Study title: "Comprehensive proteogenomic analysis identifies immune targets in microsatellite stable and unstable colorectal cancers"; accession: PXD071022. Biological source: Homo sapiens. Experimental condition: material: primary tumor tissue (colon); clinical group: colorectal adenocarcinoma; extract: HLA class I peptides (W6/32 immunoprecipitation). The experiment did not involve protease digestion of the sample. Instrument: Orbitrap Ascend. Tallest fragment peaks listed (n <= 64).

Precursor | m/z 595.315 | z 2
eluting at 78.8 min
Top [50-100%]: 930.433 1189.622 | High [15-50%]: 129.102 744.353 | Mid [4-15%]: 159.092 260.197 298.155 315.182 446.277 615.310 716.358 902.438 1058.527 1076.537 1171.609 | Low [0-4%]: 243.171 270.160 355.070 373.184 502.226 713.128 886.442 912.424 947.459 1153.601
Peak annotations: y2 at 260.197 | y3 at 446.277 | b3 at 373.184 | b4 at 502.226 | b5 at 615.310 | b6 at 744.353 | b7 at 930.433 | b8 at 1058.527 | y2-NH3 at 243.171 | b7-H2O at 912.424 | a6 at 716.358 | a7 at 902.438 | prec at 1189.622 | int WK at 315.182 | immonium W at 159.092
Plausible peptides:
- TRDELEWKL 0.99
Source protein: Phosducin-like protein 3 (PDCL3, Q9H2J4) | Position in protein: 190-198